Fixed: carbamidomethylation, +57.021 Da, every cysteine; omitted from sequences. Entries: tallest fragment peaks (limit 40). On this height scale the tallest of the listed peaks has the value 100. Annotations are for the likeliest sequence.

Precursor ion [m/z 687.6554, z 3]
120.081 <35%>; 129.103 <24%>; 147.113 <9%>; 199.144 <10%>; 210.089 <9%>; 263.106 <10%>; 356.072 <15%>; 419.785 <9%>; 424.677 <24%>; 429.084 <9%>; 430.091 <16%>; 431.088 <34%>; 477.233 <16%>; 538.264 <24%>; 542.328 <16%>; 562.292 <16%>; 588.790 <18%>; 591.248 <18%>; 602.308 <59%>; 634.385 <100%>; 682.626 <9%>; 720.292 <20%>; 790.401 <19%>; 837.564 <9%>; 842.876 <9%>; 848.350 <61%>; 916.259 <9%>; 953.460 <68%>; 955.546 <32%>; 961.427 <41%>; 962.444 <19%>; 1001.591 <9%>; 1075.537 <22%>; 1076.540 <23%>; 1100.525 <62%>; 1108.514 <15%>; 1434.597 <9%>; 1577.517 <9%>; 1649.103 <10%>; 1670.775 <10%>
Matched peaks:
imm. F 120.081
y1-H2O 129.103
y1 147.113
b7²⁺ 424.677
y7²⁺ 477.233
y5 562.292
b5 591.248
b6 720.292
y6 790.401
b13²⁺ 842.876
b7 848.350
y7 953.460
b8 961.427
y8 1100.525
b9 1108.514
y13 1670.775
Hits:
1) KM(+15.99)DEAEQLFYK(+100.02)NAETK (99%)
Modifications: oxidation on M2 and succinylation on K11
Formula: C89H137N21O33S
Monoisotopic mass: 2059.9408 Da
From protein: ATP synthase subunit gamma, mitochondrial (ATP3, P38077)
Protein's organism: Saccharomyces cerevisiae
Precursor neutral mass: 2059.944 Da
Stretches of unproven order: K1-D3, E4-A5, N12-A13, E14-T15

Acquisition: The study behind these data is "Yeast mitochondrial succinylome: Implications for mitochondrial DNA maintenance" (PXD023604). Sample: Saccharomyces cerevisiae. Conditions of this sample: material: mitochondria (mitoplasts); genotype: wild type; extract: anti-succinyllysine enrichment. Protease for the digest: trypsin. For these measurements the instrument was LTQ Orbitrap Elite and fragmentation was done by HCD.